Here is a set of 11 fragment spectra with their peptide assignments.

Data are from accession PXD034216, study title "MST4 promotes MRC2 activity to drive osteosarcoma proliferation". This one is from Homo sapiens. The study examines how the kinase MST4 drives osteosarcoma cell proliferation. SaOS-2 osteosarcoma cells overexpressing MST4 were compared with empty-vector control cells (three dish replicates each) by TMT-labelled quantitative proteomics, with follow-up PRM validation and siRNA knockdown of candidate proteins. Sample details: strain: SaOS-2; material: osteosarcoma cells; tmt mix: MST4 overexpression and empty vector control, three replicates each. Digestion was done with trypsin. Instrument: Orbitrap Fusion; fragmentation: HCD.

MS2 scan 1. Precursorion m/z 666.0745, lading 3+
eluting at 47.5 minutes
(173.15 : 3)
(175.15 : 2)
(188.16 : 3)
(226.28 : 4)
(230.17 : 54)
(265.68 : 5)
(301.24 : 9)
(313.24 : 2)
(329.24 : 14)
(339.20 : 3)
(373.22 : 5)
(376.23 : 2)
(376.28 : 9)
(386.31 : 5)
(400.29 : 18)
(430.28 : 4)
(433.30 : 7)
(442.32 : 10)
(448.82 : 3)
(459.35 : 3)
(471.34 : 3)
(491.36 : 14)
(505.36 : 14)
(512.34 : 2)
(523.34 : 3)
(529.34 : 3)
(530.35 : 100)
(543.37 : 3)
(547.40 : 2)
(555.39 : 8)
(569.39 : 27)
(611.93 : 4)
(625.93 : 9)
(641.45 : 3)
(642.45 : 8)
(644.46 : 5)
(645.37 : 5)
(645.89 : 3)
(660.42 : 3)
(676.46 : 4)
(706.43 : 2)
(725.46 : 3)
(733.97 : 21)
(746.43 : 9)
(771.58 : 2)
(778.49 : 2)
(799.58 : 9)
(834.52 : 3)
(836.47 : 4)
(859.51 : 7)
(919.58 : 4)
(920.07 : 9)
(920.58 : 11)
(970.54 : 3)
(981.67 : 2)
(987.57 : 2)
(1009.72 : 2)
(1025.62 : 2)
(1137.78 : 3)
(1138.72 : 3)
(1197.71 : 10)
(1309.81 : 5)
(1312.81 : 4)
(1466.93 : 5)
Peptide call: (tmt)-SILYPK(tmt)PTDFK(tmt)
Match probability: 90%
Matched intensity: 16%
Cleavages seen: 6 of 10
Protein's organism: Homo sapiens
Stretches of unproven order: S1-I2, P5-K6, P7-D9
Labelled peaks: [(230.17, "tag ion"), (376.28, "y1+"), (430.28, "b2+"), (523.34, "y2+"), (543.37, "b3+"), (645.89, "y7++"), (706.43, "b4+"), (836.47, "y5+")]

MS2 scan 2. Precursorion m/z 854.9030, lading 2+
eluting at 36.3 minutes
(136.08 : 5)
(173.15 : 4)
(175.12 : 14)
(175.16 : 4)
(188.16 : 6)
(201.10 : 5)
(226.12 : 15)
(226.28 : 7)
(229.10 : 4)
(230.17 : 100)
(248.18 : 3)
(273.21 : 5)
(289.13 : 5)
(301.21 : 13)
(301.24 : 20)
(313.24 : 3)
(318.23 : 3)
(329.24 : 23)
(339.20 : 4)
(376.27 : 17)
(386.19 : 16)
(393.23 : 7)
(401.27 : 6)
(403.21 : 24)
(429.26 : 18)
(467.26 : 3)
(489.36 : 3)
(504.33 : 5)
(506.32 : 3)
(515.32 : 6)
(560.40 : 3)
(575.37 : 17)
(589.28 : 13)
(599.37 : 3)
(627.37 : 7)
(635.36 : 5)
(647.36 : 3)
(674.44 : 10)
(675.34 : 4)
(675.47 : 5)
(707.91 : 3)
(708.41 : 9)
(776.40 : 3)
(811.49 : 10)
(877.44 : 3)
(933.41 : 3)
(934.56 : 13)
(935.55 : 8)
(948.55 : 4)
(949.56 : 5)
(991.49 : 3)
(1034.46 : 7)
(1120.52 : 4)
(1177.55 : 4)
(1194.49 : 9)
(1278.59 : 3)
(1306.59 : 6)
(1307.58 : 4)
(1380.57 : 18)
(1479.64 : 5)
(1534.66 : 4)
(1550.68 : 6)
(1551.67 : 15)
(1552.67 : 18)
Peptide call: (tmt)-VWC(cam)TTNEGEPMR
Match probability: 99%
Matched intensity: 49%
Cleavages seen: 10 of 11
Protein's organism: Homo sapiens
Stretches of unproven order: P10-M11
Labelled peaks: [(175.12, "y1+"), (230.17, "tag ion"), (289.13, "y2-NH3+"), (301.24, "a1+"), (329.24, "b1+"), (386.19, "y3-NH3+"), (403.21, "y3+"), (515.32, "b2+"), (589.28, "y5+"), (647.36, "a3+"), (675.34, "b3+"), (776.40, "b4+"), (877.44, "b5+"), (933.41, "y8+"), (991.49, "b6+"), (1034.46, "y9+"), (1120.52, "b7+"), (1177.55, "b8+"), (1194.49, "y10+"), (1306.59, "b9+"), (1380.57, "y11+")]

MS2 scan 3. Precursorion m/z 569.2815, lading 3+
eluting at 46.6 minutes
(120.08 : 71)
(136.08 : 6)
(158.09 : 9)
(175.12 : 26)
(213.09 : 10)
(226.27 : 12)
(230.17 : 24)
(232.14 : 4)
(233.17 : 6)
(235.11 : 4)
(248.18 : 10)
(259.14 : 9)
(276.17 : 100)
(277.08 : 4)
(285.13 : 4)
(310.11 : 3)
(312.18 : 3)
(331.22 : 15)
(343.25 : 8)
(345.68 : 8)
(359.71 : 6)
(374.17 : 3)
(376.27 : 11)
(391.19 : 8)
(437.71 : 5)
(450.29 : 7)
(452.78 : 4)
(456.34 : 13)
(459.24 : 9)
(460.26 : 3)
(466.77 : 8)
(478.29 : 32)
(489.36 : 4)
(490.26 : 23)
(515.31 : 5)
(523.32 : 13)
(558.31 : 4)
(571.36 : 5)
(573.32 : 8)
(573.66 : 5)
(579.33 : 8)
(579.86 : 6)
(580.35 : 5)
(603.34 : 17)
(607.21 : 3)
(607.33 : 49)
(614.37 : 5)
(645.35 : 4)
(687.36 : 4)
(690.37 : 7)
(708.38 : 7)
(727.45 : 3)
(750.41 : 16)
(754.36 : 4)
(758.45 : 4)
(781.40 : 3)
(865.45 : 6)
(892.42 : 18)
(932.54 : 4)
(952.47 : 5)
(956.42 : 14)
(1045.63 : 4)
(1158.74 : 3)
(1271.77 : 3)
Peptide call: (tmt)-TFEM(ox)SDFIVDTR
Match probability: 99%
Matched intensity: 67%
Cleavages seen: 11 of 11
Protein's organism: Homo sapiens
Stretches of unproven order: none
Labelled peaks: [(120.08, "imm(F)"), (158.09, "y1-NH3+"), (175.12, "y1+"), (230.17, "tag ion"), (259.14, "y2-NH3+"), (276.17, "y2+"), (277.08, "int(EM(ox))"), (331.22, "b1+"), (374.17, "y3-NH3+"), (391.19, "y3+"), (450.29, "a2+"), (478.29, "b2+"), (490.26, "y4+"), (579.33, "a3+"), (603.34, "y5+"), (607.33, "b3+"), (690.37, "b4-CH4SO+"), (750.41, "y6+"), (754.36, "b4+"), (865.45, "y7+"), (892.42, "b6-CH4SO+"), (952.47, "y8+"), (956.42, "b6+")]

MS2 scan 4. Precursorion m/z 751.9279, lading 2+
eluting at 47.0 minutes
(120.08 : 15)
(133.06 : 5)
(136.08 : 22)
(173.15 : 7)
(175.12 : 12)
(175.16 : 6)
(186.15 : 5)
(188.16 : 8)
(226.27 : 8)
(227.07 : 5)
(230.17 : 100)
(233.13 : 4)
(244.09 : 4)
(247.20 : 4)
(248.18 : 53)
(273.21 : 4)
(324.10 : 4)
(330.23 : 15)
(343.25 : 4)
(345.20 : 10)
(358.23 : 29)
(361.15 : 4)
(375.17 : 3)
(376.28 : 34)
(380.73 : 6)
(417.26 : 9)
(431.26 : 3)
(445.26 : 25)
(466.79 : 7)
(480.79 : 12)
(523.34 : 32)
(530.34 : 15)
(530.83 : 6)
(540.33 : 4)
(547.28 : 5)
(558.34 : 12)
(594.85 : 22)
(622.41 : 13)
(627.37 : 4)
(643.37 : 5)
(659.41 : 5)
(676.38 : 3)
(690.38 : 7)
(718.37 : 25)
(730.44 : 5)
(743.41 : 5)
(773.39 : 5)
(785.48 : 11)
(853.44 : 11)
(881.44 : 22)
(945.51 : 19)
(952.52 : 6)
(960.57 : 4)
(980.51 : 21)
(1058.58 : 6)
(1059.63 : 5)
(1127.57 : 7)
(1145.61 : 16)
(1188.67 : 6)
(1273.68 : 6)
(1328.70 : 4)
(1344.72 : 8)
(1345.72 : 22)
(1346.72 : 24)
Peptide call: (tmt)-QSIC(cam)YVFK(tmt)
Match probability: 99%
Matched intensity: 59%
Cleavages seen: 7 of 7
Protein's organism: Homo sapiens
Stretches of unproven order: none
Labelled peaks: [(120.08, "imm(F)"), (136.08, "imm(Y)"), (230.17, "tag ion"), (324.10, "int(C(cam)Y)"), (330.23, "a1+"), (358.23, "b1+"), (361.15, "int(SIC(cam))"), (376.28, "y1+"), (417.26, "a2+"), (445.26, "b2+"), (523.34, "y2+"), (540.33, "b3-H2O+"), (558.34, "b3+"), (622.41, "y3+"), (690.38, "a4+"), (718.37, "b4+"), (743.41, "prec-NH3++"), (785.48, "y4+"), (853.44, "a5+"), (881.44, "b5+"), (945.51, "y5+"), (952.52, "a6+"), (980.51, "b6+"), (1058.58, "y6+"), (1127.57, "b7+"), (1145.61, "y7+")]

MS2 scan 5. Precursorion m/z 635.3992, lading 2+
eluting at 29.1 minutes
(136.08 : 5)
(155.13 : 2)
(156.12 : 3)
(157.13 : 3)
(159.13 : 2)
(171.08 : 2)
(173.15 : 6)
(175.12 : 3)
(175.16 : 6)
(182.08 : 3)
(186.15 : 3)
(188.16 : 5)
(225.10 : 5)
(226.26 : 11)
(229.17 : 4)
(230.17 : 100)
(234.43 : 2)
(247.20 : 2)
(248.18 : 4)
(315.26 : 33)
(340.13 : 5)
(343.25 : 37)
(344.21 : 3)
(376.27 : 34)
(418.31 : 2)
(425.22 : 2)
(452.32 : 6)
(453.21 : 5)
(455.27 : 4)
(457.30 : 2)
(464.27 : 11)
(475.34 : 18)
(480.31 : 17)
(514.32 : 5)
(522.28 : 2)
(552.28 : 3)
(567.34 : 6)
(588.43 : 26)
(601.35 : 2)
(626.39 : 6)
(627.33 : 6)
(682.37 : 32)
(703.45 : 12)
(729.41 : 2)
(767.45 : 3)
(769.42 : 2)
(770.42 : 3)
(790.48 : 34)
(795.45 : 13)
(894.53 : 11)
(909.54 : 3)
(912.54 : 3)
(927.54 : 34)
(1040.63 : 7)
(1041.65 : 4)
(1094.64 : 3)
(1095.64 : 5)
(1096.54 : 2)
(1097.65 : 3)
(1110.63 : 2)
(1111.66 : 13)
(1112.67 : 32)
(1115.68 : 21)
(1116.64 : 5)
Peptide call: (tmt)-IHSDIVK(tmt)
Match probability: 99%
Matched intensity: 67%
Cleavages seen: 6 of 6
Protein's organism: Homo sapiens
Stretches of unproven order: none
Labelled peaks: [(225.10, "int(HS)"), (230.17, "tag ion"), (315.26, "a1+"), (340.13, "int(HSD)"), (343.25, "b1+"), (376.27, "y1+"), (452.32, "a2+"), (453.21, "int(HSDI)"), (455.27, "y6-H2O++"), (464.27, "y6++"), (475.34, "y2+"), (480.31, "b2+"), (567.34, "b3+"), (588.43, "y3+"), (626.39, "prec-H2O++"), (682.37, "b4+"), (703.45, "y4+"), (790.48, "y5+"), (795.45, "b5+"), (927.54, "y6+")]

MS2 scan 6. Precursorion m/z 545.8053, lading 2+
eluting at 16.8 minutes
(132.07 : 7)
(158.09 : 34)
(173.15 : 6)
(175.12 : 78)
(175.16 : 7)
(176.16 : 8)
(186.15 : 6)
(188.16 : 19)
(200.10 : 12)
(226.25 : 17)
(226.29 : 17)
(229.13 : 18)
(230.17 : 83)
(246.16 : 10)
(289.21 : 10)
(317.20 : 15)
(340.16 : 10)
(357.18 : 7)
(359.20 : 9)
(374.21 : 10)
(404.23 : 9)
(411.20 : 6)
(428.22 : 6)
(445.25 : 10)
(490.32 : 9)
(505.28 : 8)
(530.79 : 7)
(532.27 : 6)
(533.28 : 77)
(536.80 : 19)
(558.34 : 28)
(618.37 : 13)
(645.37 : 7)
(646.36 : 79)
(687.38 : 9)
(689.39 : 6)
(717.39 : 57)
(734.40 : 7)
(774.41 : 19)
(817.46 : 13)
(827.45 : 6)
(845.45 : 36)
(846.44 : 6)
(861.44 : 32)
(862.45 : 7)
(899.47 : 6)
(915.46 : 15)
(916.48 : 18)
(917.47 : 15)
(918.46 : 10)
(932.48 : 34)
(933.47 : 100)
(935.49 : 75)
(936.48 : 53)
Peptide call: (tmt)-SQISAEAR
Match probability: 98%
Matched intensity: 48%
Cleavages seen: 6 of 7
Protein's organism: Homo sapiens
Stretches of unproven order: A5-E6
Labelled peaks: [(158.09, "y1-NH3+"), (175.12, "y1+"), (229.13, "y2-NH3+"), (230.17, "tag ion"), (246.16, "y2+"), (289.21, "a1+"), (317.20, "b1+"), (357.18, "y3-H2O+"), (428.22, "y4-H2O+"), (533.28, "y5+"), (536.80, "prec-H2O++"), (558.34, "b3+"), (645.37, "b4+"), (646.36, "y6+"), (774.41, "y7+"), (817.46, "a6+"), (827.45, "b6-H2O+"), (845.45, "b6+"), (899.47, "b7-NH3+"), (916.48, "b7+")]

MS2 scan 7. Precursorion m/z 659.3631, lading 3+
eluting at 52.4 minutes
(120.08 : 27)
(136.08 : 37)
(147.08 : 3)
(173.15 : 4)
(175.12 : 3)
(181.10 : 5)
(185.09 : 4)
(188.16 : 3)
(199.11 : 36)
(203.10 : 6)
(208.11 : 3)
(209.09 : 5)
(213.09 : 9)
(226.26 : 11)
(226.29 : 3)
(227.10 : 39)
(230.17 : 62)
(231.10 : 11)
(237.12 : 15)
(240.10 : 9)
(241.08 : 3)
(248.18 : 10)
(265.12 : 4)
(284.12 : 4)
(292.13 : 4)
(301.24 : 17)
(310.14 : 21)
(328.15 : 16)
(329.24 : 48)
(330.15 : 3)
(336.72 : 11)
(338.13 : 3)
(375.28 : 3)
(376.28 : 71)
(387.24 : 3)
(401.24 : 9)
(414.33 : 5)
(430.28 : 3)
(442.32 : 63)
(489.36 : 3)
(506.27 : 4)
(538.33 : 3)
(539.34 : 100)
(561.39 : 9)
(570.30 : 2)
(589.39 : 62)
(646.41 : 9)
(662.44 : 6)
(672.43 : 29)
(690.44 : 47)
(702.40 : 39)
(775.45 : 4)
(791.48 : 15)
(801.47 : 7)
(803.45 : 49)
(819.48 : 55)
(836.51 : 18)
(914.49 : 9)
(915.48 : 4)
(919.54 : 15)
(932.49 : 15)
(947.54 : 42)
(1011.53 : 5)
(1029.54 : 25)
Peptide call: (tmt)-VLFTEQPETYYK(tmt)
Match probability: 99%
Matched intensity: 87%
Cleavages seen: 11 of 11
Protein's organism: Homo sapiens
Stretches of unproven order: none
Labelled peaks: [(120.08, "imm(F)"), (136.08, "imm(Y)"), (199.11, "int(PE-CO)"), (203.10, "int(TE-CO)"), (209.09, "int(PE-H2O)"), (213.09, "int(TE-H2O)"), (227.10, "int(PE)"), (230.17, "tag ion"), (231.10, "int(TE)"), (237.12, "int(TY-CO)"), (265.12, "int(TY)"), (301.24, "a1+"), (310.14, "int(PET-H2O)"), (328.15, "int(PET)"), (329.24, "b1+"), (376.28, "y1+"), (414.33, "a2+"), (442.32, "b2+"), (506.27, "y6-H2O++"), (539.34, "y2+"), (561.39, "a3+"), (570.30, "y7-H2O++"), (589.39, "b3+"), (662.44, "a4+"), (672.43, "b4-H2O+"), (690.44, "b4+"), (702.40, "y3+"), (791.48, "a5+"), (801.47, "b5-H2O+"), (803.45, "y4+"), (819.48, "b5+"), (919.54, "a6+"), (932.49, "y5+"), (947.54, "b6+"), (1011.53, "y6-H2O+"), (1029.54, "y6+")]

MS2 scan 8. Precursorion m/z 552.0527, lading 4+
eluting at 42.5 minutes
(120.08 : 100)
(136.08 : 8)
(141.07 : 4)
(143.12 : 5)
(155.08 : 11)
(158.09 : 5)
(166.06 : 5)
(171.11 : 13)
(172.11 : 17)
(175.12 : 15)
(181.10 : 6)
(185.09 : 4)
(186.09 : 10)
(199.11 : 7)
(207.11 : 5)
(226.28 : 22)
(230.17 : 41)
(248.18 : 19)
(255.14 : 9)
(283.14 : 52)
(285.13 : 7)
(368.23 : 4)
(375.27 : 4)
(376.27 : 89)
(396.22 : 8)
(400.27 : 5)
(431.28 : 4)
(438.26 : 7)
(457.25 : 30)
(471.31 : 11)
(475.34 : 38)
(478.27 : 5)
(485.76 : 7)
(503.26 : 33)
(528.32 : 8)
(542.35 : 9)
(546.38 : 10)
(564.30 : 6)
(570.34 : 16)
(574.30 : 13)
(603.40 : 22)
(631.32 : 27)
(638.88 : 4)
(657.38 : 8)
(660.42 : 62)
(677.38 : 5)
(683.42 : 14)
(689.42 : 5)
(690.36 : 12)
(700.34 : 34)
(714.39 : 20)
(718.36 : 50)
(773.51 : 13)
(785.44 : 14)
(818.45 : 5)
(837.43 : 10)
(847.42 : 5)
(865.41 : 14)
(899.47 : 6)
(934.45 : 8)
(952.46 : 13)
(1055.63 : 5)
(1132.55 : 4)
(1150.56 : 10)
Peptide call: (tmt)-SADAGSFSPTPGQIGGAVK(tmt)
Match probability: 99%
Matched intensity: 72%
Cleavages seen: 13 of 18
Protein's organism: Homo sapiens
Stretches of unproven order: S1-D3, P9-T10, P11-Q13
Labelled peaks: [(120.08, "imm(F)"), (143.12, "int(IG-CO)"), (155.08, "int(PG)"), (158.09, "int(GQ-CO)"), (171.11, "int(IG)"), (181.10, "int(PT-H2O)"), (185.09, "int(SP)"), (186.09, "int(GQ)"), (199.11, "int(PT)"), (230.17, "tag ion"), (283.14, "int(PGQ)"), (376.27, "y1+"), (396.22, "int(PGQI)"), (475.34, "y2+"), (503.26, "b3+"), (528.32, "y9++"), (546.38, "y3+"), (570.34, "y10-NH3++"), (574.30, "b4+"), (603.40, "y4+"), (631.32, "b5+"), (660.42, "y5+"), (700.34, "b6-H2O+"), (718.36, "b6+"), (773.51, "y6+"), (837.43, "a7+"), (847.42, "b7-H2O+"), (865.41, "b7+"), (934.45, "b8-H2O+"), (952.46, "b8+"), (1055.63, "y9+"), (1132.55, "b10-H2O+"), (1150.56, "b10+")]

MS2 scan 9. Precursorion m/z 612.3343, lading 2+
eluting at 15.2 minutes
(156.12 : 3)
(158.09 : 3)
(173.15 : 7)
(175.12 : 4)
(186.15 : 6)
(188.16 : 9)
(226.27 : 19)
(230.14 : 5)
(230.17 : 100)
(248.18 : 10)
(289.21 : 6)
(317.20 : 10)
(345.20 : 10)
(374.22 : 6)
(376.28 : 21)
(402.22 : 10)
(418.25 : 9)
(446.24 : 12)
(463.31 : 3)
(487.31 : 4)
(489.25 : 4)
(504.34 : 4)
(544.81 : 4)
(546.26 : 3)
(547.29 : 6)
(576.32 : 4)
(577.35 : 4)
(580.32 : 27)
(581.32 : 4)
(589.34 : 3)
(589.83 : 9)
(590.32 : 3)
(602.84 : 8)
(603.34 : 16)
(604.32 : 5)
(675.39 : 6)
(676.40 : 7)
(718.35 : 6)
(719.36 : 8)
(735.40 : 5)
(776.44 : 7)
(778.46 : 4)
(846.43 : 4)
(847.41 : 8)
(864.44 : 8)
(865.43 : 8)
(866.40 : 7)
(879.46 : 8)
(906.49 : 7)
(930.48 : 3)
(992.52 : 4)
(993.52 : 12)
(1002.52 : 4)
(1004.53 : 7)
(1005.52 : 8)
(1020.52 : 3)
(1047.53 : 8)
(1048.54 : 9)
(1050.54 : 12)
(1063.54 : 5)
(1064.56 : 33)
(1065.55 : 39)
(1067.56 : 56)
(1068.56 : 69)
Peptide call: (tmt)-DGSGTGGSK(tmt)
Match probability: 90%
Matched intensity: 27%
Cleavages seen: 7 of 8
Protein's organism: Homo sapiens
Stretches of unproven order: none
Labelled peaks: [(230.17, "tag ion"), (317.20, "a1+"), (345.20, "b1+"), (374.22, "a2+"), (376.28, "y1+"), (402.22, "b2+"), (463.31, "y2+"), (489.25, "b3+"), (546.26, "b4+"), (577.35, "y4+"), (603.34, "prec-H2O++"), (879.46, "y8+")]

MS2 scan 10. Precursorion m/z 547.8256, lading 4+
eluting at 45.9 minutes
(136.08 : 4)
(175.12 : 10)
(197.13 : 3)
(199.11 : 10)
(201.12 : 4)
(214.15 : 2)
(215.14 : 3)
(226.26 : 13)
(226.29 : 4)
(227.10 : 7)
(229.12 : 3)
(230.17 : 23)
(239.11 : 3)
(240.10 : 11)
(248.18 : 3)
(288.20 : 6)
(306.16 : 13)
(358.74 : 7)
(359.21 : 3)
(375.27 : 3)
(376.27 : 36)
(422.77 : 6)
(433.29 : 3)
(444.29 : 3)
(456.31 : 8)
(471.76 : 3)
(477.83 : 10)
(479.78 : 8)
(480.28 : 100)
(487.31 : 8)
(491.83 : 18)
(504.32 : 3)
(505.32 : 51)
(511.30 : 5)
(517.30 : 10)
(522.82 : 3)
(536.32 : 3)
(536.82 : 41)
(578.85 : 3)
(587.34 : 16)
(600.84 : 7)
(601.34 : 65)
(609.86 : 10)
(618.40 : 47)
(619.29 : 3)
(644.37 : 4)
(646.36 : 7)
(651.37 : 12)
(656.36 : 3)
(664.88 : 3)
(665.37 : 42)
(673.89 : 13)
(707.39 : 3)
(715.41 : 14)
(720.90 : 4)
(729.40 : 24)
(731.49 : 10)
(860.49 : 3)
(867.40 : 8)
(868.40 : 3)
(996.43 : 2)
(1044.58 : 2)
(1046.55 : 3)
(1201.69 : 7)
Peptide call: (tmt)-EK(tmt)QDLEQQLLEK(tmt)
Match probability: 99%
Matched intensity: 63%
Cleavages seen: 11 of 11
Protein's organism: Homo sapiens
Stretches of unproven order: none
Labelled peaks: [(201.12, "int(DL-CO)"), (229.12, "int(DL)"), (230.17, "tag ion"), (358.74, "b2++"), (359.21, "b1+"), (376.27, "y1+"), (422.77, "b3++"), (471.76, "b4-NH3++"), (480.28, "b4++"), (487.31, "y2-H2O+"), (505.32, "y2+"), (536.82, "b5++"), (601.34, "b6++"), (618.40, "y3+"), (656.36, "b7-H2O++"), (665.37, "b7++"), (720.90, "b8-NH3++"), (729.40, "b8++"), (731.49, "y4+"), (1201.69, "b6+")]

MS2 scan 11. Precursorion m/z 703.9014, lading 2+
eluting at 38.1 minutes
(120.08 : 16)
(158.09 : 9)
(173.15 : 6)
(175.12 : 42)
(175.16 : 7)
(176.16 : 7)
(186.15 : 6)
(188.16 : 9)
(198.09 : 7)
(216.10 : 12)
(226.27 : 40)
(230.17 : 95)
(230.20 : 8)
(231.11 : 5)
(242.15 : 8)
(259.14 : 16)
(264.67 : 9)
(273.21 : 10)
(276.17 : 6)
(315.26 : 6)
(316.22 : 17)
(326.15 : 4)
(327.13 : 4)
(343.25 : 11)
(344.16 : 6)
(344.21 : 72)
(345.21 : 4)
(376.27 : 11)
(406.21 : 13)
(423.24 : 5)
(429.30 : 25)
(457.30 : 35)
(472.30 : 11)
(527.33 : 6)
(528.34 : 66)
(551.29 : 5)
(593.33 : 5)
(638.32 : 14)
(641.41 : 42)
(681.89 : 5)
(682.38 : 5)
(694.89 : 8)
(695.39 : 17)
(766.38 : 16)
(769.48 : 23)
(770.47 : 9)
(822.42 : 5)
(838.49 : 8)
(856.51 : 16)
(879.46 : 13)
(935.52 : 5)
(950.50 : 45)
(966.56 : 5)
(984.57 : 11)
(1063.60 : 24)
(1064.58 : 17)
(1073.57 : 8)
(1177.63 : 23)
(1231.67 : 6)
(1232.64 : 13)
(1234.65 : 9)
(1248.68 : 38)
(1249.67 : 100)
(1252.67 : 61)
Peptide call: (tmt)-NIAIQSQFTR
Match probability: 99%
Matched intensity: 60%
Cleavages seen: 9 of 9
Protein's organism: Homo sapiens
Stretches of unproven order: none
Labelled peaks: [(120.08, "imm(F)"), (158.09, "y1-NH3+"), (175.12, "y1+"), (198.09, "int(QS-H2O)"), (216.10, "int(QS)"), (230.17, "tag ion"), (242.15, "int(IQ)"), (259.14, "y2-NH3+"), (276.17, "y2+"), (316.22, "a1+"), (326.15, "int(QSQ-H2O)"), (344.16, "int(QSQ)"), (344.21, "b1+"), (406.21, "y3-NH3+"), (423.24, "y3+"), (429.30, "a2+"), (457.30, "b2+"), (528.34, "b3+"), (551.29, "y4+"), (638.32, "y5+"), (641.41, "b4+"), (694.89, "prec-H2O++"), (695.39, "prec-NH3++"), (766.38, "y6+"), (769.48, "b5+"), (838.49, "b6-H2O+"), (856.51, "b6+"), (879.46, "y7+"), (950.50, "y8+"), (966.56, "b7-H2O+"), (984.57, "b7+"), (1063.60, "y9+")]